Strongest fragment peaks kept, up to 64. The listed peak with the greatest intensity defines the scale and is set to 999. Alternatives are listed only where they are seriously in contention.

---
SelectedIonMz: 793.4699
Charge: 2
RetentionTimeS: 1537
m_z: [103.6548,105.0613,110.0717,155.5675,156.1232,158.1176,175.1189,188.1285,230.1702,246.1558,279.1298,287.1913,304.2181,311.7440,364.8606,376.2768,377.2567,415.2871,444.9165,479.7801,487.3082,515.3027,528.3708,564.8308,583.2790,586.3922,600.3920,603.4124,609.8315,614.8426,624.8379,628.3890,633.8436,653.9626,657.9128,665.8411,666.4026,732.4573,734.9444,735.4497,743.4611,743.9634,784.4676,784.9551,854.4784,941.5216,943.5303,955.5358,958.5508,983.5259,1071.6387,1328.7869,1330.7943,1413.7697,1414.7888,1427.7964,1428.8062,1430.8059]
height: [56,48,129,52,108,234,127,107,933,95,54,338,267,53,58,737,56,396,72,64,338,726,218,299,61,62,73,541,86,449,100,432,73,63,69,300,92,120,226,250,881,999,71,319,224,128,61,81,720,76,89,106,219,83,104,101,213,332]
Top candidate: [TMT6plex]-GK[Succinyl]LPEEARK[TMT6plex]
Conf.: 90%
Modified residues: a TMT 6/10/11-plex tag on the N-terminus, succinylation on K2 and a TMT 6/10/11-plex tag on K9 | Elemental formula: C64[13C]8H122N16[15N]2O21 | Calculated mass: 1584.9241 Da | Precursor error: +0.7 ppm | Share of listed intensity explained: 45% | Bond coverage: 6 of 8 | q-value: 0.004 | Precursor neutral mass: 1584.925 Da | Order taken from the database: P4-E5, A7-R8
Matched peaks: {"376.2768": "y1", "603.4124": "y3", "732.4573": "y4", "958.5508": "y6", "479.7801": "y6 2+", "1071.6387": "y7", "287.1913": "b1", "515.3027": "b2", "628.3890": "b3", "854.4784": "b5", "983.5259": "b6", "586.3922": "y3-NH3", "941.5216": "y6-NH3", "487.3082": "a2", "600.3920": "a3", "955.5358": "a6", "784.4676": "p-H2O 2+", "784.9551": "p-NH3 2+", "230.1702": "cleaved tag"}

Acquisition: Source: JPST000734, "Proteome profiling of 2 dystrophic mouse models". The sample was taken from Mus musculus. Sample conditions: strain: C57BL/6 background; material: tibialis anterior muscle; health: mixed: healthy and Duchenne muscular dystrophy models; multiplexed genotypes: wild type, mdx, mdx52 (3 mice each); fraction: IEF fraction 68. Cleaved with trypsin. The spectra come from Q Exactive, and fragmentation was by HCD.